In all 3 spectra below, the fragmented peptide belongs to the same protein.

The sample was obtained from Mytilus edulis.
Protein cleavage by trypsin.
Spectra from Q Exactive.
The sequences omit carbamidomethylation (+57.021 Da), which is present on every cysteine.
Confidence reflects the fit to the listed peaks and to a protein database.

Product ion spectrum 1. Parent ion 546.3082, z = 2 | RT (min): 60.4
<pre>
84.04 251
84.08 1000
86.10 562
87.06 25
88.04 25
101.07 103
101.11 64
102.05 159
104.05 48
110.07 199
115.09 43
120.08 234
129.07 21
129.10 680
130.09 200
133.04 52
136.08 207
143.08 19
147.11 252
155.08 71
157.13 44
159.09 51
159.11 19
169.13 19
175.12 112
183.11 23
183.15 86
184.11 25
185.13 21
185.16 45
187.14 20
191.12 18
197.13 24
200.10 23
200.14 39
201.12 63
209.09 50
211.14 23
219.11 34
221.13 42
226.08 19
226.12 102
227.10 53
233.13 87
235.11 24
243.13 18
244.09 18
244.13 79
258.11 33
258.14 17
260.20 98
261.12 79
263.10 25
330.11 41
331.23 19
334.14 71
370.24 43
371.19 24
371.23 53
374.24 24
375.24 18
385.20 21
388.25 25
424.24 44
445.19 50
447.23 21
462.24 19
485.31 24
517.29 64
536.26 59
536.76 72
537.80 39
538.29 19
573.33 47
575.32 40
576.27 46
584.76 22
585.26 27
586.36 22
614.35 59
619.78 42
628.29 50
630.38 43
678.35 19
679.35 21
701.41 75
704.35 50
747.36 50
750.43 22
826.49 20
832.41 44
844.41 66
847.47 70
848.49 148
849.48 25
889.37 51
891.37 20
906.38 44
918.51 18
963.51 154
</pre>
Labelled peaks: 147.11 (y1), 260.20 (y2), 388.25 (y3), 517.29 (y4), 630.38 (y5), 701.41 (y6), 848.49 (y7), 963.51 (y8), 244.13 (b2), 462.24 (b4), 575.32 (b5), 704.35 (b6), 832.41 (b7), 129.10 (y1-H2O), 130.09 (y1-NH3), 370.24 (y3-H2O), 371.23 (y3-NH3), 226.12 (b2-H2O), 227.10 (b2-NH3), 101.11 (a1), 537.80 (prec-NH3++), 334.14 (internal DFA), 84.04 (imm E-H2O), 84.08 (imm K-NH3), 86.10 (imm L/I), 88.04 (imm D), 101.07 (imm Q), 102.05 (imm E), 120.08 (imm F)
What it could be:
1. KDFALEQLK, probability 0.99

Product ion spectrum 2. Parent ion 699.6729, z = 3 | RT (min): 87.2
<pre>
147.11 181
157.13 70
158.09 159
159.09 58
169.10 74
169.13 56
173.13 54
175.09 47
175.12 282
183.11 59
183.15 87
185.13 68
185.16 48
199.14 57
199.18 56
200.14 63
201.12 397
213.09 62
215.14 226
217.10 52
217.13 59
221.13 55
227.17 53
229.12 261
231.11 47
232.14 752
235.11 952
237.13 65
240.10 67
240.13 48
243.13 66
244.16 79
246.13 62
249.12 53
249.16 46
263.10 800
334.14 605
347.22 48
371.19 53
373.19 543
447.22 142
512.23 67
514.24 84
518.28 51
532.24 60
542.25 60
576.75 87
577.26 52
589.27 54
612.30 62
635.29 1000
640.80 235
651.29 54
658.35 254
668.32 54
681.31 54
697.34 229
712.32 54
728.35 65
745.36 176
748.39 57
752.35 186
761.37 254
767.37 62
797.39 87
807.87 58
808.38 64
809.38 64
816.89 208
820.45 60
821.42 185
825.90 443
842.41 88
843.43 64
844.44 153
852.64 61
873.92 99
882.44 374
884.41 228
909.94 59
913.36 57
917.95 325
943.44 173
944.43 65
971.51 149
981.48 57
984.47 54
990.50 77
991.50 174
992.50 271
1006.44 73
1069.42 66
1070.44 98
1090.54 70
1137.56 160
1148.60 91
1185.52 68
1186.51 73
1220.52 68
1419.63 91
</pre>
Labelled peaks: 175.12 (y1), 232.14 (y2), 532.24 (y5), 745.36 (y7), 373.19 (y7++), 512.23 (y9++), 576.75 (y10++), 640.80 (y11++), 697.34 (y12++), 761.37 (y13++), 825.90 (y14++), 882.44 (y15++), 917.95 (y16++), 612.30 (y16+++), 263.10 (b2), 334.14 (b3), 447.22 (b4), 158.09 (y1-NH3), 514.24 (y5-H2O), 728.35 (y7-NH3), 1006.44 (y9-NH3), 816.89 (y14-H2O++), 873.92 (y15-NH3++), 235.11 (a2), 157.13 (internal AL-CO), 185.13 (internal AL), 215.14 (internal LE-CO), 243.13 (internal LE), 371.19 (internal LEQ)
What it could be:
1. DFALEQLKEYDGRGQDGR, probability 0.99

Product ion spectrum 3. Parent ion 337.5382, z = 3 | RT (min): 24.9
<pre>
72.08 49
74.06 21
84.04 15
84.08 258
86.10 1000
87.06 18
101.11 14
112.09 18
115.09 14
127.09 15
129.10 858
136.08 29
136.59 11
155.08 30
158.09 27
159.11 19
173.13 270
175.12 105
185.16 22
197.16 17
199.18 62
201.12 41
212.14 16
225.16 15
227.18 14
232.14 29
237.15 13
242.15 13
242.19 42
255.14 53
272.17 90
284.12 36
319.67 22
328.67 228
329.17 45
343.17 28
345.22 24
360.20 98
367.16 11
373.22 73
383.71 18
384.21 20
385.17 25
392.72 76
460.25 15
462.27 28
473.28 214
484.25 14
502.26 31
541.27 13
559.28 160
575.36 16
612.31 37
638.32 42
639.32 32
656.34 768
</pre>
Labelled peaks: 175.12 (y1), 272.17 (y2), 136.59 (y2++), 373.22 (y3), 502.26 (y4), 559.28 (y5), 656.34 (y6), 328.67 (y6++), 392.72 (y7++), 227.18 (b2), 158.09 (y1-NH3), 255.14 (y2-NH3), 484.25 (y4-H2O), 541.27 (y5-H2O), 638.32 (y6-H2O), 319.67 (y6-H2O++), 383.71 (y7-H2O++), 199.18 (a2), 127.09 (internal PG-CO), 155.08 (internal PG), 242.19 (internal LK), 284.12 (internal PGE), 385.17 (internal PGET), 74.06 (imm T), 84.04 (imm E-H2O), 84.08 (imm K-NH3), 86.10 (imm L/I), 101.11 (imm K), 112.09 (imm R-NH3)
What it could be:
1. LLKPGETPR, probability 0.99

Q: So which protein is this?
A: PGRMC1_2 (MEDL_12809, A0A8S3QME0).

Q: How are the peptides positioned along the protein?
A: KDFALEQLK (64-72), DFALEQLKEYDGRGQDGR (65-82), LLKPGETPR (164-172).

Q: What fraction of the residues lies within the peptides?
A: 28 of 193 residues (15%).